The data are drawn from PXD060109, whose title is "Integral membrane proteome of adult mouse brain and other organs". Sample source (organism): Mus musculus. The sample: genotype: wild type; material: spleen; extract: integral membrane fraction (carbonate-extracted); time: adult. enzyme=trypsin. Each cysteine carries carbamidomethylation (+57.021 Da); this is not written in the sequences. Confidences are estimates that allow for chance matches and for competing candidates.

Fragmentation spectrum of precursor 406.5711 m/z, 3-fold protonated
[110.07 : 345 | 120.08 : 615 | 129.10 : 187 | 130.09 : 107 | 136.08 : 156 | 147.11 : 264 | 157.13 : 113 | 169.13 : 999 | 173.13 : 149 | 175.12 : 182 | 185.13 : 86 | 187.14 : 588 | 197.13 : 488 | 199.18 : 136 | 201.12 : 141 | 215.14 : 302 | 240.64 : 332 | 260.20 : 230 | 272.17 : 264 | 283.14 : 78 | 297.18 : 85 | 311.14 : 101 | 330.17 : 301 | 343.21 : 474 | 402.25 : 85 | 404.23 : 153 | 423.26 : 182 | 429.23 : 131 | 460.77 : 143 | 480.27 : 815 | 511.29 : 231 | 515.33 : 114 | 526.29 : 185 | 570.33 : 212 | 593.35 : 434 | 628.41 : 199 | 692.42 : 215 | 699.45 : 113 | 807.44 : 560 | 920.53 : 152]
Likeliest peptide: PVTLDVLHAPR
Probability: 99%
Close rivals: none in contention
Elemental formula: C55H92N16O15; Precursor error: -1.1 ppm; Backbone bonds with an ion: 9 of 10; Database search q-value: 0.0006; Protein's organism: Mus musculus; Measured neutral mass: 1216.691 Da
Identified fragments:
mz,ion
110.07,H immonium
169.13,a2
173.13,internal VT-CO
175.12,y1
187.14,internal TL-CO
197.13,b2
201.12,internal VT
215.14,internal TL
240.64,y4++
272.17,y2
297.18,y5++
330.17,internal TLD
343.21,y3
404.23,y7++
429.23,internal VTLD
460.77,y8++
480.27,y4
511.29,y9++
526.29,b5
593.35,y5
692.42,y6
807.44,y7
920.53,y8